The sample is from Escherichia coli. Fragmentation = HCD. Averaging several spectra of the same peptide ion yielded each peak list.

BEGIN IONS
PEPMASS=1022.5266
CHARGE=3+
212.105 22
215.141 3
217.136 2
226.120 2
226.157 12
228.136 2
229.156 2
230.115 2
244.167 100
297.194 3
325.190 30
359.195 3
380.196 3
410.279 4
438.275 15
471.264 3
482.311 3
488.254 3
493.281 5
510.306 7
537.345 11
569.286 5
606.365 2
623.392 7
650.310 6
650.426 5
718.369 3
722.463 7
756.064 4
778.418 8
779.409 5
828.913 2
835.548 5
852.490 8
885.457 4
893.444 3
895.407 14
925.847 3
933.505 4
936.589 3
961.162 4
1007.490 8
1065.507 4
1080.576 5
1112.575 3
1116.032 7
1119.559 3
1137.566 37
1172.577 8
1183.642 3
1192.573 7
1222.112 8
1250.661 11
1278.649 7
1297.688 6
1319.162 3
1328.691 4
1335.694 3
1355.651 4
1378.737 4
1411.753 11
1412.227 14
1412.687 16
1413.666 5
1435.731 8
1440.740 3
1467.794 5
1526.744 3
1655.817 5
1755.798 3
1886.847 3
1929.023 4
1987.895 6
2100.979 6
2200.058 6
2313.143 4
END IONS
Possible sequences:
- GKPNIIVLTMDDLGYGQLPFDKGSFDPK | firm
Mods: none
Theoretical neutral mass: 3064.5580 Da
Share of listed intensity explained: 68%
Bonds covered: 17 of 27
Organism: Escherichia coli
Stretches of unproven order: G1-K2, P3-I5, M10-D12, G16-Q17, P19-F20, G23-F25, P27-K28
Fragment ions:
y2+	244.167
y3+	359.195
y6+	650.310
y7+	778.418
y8+	893.444
y10+	1137.566
y10++	569.286
y11+	1250.661
y13+	1435.731
y13++	718.369
y15+	1655.817
y19++	1065.507
y20++	1116.032
y21++	1172.577
y22++	1222.112
y23++	1278.649
y26++	1440.740
b5+	510.306
b6+	623.392
b7+	722.463
b8+	835.548
b9+	936.589
b12+	1297.688
b14+	1467.794
b18+	1929.023
y2-H2O+	226.157
y4-H2O+	488.254
y10-H2O+	1119.559
b4-NH3+	380.196
b5-NH3+	493.281
b6-NH3+	606.365
a5+	482.311
int(PN)	212.105
int(LT)	215.141
int(NI)	228.136
int(PNI)	325.190
int(PNII)	438.275
int(PNIIV)	537.345
int(PNIIVL)	650.426
y7+ M+1	779.409